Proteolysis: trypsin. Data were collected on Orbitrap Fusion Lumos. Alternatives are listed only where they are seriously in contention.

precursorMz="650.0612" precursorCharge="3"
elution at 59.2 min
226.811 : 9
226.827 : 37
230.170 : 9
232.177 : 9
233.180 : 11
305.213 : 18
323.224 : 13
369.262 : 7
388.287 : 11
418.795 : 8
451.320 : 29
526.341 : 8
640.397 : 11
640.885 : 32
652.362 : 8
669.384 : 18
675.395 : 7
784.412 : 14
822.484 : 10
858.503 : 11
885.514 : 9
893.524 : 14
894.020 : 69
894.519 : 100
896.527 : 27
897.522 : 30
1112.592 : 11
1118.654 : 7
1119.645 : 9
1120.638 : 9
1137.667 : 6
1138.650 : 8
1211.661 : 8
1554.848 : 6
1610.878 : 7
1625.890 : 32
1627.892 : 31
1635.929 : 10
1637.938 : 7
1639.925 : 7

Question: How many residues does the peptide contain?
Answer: Peptide length = 8 residues.

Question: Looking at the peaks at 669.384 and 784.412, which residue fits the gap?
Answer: The spacing of 115.028 matches aspartate (D), whose residue mass is 115.027.

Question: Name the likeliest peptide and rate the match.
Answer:
* [TMTpro]-K[TMTpro]VSQLDW[Dioxidation]K[TMTpro]: 90%

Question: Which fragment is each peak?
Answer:
451.320	y1
669.384	y2
784.412	y3
1112.592	y6
1211.661	y7
369.262	b1^2+
418.795	b2^2+
526.341	b4^2+
640.397	b6^2+
652.362	y2-NH3
305.213	cleaved tag